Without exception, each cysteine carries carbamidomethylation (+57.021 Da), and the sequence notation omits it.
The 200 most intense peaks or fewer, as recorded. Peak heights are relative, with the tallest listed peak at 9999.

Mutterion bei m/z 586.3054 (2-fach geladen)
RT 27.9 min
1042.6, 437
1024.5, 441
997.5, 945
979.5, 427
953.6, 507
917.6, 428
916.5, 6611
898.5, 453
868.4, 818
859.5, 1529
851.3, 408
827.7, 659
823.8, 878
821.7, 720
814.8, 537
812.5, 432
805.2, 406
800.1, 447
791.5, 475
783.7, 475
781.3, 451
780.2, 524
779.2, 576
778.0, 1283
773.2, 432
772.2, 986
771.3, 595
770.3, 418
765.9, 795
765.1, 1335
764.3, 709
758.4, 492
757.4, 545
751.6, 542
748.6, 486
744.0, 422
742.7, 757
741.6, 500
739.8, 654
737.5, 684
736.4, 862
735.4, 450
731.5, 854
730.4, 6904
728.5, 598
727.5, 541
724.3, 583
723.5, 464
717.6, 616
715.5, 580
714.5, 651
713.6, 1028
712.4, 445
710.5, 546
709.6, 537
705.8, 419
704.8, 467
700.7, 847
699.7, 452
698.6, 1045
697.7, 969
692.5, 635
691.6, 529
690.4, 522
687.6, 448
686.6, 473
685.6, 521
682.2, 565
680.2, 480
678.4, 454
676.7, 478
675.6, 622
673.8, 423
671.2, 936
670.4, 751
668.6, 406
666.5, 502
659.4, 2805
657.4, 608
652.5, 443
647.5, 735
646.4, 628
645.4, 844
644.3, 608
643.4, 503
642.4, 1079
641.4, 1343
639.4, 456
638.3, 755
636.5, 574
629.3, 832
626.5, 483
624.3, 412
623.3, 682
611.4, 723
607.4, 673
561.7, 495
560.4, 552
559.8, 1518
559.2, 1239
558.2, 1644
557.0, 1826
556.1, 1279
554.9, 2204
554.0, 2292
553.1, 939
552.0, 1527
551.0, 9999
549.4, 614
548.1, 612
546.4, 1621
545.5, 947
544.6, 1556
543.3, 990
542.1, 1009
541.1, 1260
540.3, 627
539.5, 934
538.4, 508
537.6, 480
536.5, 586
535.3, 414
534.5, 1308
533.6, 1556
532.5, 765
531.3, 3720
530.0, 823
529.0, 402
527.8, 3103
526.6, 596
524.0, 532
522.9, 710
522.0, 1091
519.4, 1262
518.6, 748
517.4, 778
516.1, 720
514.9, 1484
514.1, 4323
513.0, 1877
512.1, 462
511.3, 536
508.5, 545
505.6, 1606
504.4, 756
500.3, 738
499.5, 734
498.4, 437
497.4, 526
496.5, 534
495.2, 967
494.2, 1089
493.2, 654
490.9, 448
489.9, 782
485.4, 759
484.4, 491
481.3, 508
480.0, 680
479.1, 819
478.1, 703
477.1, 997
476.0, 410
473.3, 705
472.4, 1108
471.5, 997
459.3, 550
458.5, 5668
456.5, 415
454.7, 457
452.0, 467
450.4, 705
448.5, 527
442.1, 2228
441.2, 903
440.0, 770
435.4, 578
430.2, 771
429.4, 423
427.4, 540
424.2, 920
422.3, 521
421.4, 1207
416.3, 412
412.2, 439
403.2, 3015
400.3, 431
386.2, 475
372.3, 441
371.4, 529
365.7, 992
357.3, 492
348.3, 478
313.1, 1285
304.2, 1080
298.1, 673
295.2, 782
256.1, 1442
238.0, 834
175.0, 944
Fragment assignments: 730.4 y6; 916.5 y8; 458.5 y8^2; 531.3 y4; 403.2 y3; 659.4 y5; 442.1 b4; 859.5 y7; 256.1 b2; 641.4 b6 or y5-H2O; 313.1 b3; 304.2 y2; 365.7 y6^2; 997.5 b9; 175.0 y1; 424.2 b4-H2O; 731.5 y6 iso1; 238.0 b2-H2O; 868.4 b8; 295.2 b3-H2O; 532.5 y4 iso1; 623.3 b6-H2O; 898.5 y8-H2O; 712.4 y6-H2O; 917.6 y8 iso1; 979.5 b9-H2O
Putative peptide: (+27.99)-VQGEAQKVER
Certainty: 90%
Mods: formylation on the N-terminus; Chemical formula: C48H82N16O18; Monoisotopic mass: 1170.5993 Da; Share of listed intensity explained: 25%; Backbone bonds with an ion: 8 of 9; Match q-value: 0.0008; Order not shown by the fragments: V1-Q2

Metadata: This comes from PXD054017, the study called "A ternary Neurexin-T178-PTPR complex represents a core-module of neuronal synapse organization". The study covers Mus musculus and Rattus norvegicus. Digestion protease: trypsin. Expect fragment mass errors of up to 0.5 m/z.